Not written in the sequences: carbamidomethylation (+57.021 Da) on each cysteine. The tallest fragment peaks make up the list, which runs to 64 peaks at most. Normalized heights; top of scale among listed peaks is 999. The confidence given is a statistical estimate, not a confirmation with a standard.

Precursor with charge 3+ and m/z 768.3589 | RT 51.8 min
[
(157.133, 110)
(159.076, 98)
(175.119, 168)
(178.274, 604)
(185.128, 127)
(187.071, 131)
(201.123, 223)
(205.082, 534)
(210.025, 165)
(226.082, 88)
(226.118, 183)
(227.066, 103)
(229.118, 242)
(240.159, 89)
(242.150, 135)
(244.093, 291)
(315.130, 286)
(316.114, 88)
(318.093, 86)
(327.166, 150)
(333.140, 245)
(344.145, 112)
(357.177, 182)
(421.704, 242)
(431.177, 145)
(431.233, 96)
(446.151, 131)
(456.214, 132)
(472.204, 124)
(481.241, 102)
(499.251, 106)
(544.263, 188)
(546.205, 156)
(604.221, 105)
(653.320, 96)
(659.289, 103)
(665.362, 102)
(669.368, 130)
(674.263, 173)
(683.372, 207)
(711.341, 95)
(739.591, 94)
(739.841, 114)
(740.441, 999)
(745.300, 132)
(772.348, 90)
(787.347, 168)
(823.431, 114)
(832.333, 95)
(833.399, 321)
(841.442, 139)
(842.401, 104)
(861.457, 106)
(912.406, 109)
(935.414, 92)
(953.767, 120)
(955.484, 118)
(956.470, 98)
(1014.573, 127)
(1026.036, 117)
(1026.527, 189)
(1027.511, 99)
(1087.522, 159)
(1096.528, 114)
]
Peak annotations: [(157.133, "a2"), (185.128, "b2"), (187.071, "y2-H2O"), (205.082, "y2"), (315.130, "y3-H2O"), (316.114, "y3-NH3"), (318.093, "internal DSD"), (327.166, "internal PQT"), (333.140, "y3"), (344.145, "internal DID"), (357.177, "internal DLQ"), (431.177, "internal DSDI"), (446.151, "internal QDSD"), (472.204, "internal DLQD"), (499.251, "internal PQTTA"), (665.362, "b7-H2O"), (683.372, "b7"), (823.431, "b9-H2O"), (841.442, "b9"), (955.484, "b10"), (1026.527, "b11"), (1096.528, "b12-NH3")]
Putative peptide: LAPQTTASANASAQDSDIDLQDA
Est. probability: 0.90
Alternatives: none found
Modifications: none | Molecular formula: C93H151N27O41 | Calculated mass: 2302.0561 Da | Precursor error: -0.5 ppm | Backbone bonds with an ion: 7 of 22 | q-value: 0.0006

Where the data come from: Sample species: Saccharomyces cerevisiae. Recorded for this sample: run type: fraction series; material: purified MCM2-7 double hexamer-Sld3/Sld7 protein complex; treatment: BS3 crosslinking; dose: 5 mM BS3; extract: tryptic peptides, size exclusion enriched crosslinked peptides; fraction: SEC fraction 8. The proteins underwent trypsin digestion. The spectra were recorded on Orbitrap Fusion Lumos.